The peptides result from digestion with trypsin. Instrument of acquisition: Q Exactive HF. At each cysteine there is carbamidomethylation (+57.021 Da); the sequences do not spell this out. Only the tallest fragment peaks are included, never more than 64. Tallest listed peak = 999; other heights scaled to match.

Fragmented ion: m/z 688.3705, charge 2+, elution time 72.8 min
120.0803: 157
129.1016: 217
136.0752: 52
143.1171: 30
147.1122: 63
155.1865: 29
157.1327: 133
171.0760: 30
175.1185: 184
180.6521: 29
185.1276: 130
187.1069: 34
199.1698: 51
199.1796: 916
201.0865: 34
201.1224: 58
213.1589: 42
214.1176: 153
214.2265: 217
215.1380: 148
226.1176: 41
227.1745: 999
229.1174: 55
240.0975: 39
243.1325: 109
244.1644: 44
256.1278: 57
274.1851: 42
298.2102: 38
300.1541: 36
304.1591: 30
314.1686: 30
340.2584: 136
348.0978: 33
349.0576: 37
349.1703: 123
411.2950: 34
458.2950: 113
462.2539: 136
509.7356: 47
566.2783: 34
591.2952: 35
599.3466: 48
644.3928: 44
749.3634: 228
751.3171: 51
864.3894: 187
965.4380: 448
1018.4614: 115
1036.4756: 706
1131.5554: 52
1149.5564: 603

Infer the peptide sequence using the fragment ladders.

In neutral form, the 2+ precursor at m/z 688.3705 has a mass of 1374.726 Da.

The y-ion series, read from the C-terminus, with a start of 19.018 (water plus a proton):
y1 147.1122: +128.0944 = K
y3 349.1703: +202.0581 = a gap that may be A + M, or D + S (this step gives no order)
y4 462.2539: +113.0836 = L/I
y5 591.2952: +129.0413 = E
y7 749.3634: +158.0682 = a gap that may be A + S, or G + T (this step gives no order)
y8 864.3894: +115.0260 = D
y9 965.4380: +101.0486 = T
y10 1036.4756: +71.0376 = A
y11 1149.5564: +113.0808 = L/I
Mass difference, last y ion to MH+: 226.18 = possibly L/I + L/I

From the N-terminus, the b series, with one proton (1.007) as its origin:
b2 227.1745: +226.1672 = possibly L/I + L/I
b3 340.2584: +113.0839 = L/I
b4 411.2950: +71.0366 = A

Combined: [226.1672 Da]LATD[158.0682 Da]EL[202.0581 Da]K. These steps give only the mass of each gap. L is written for L/I.

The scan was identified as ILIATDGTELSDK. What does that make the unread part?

- IL: calculated 226.168, observed 226.1672
- GT: calculated 158.069, observed 158.0682
- SD: calculated 202.059, observed 202.0581
Peptide mass: 1374.724 Da (calculated).

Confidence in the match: 0.99
Identified fragments: 227.1745 = b2, 199.1796 = a2, 1036.4756 = y10, 1149.5564 = y11, 965.4380 = y9, 749.3634 = y7, 129.1016 = y1-H2O, 864.3894 = y8, 215.1380 = internal EL-CO, 462.2539 = y4, 340.2584 = b3, 157.1327 = internal IA-CO, 185.1276 = internal IA, 349.1703 = y3, 1018.4614 = y10-H2O, 243.1325 = internal EL, 147.1122 = y1, 201.1224 = internal LS, 1131.5554 = y11-H2O, 509.7356 = y10-H2O(2+), 298.2102 = internal LIA, 591.2952 = y5, 411.2950 = b4, 566.2783 = y11-H2O(2+)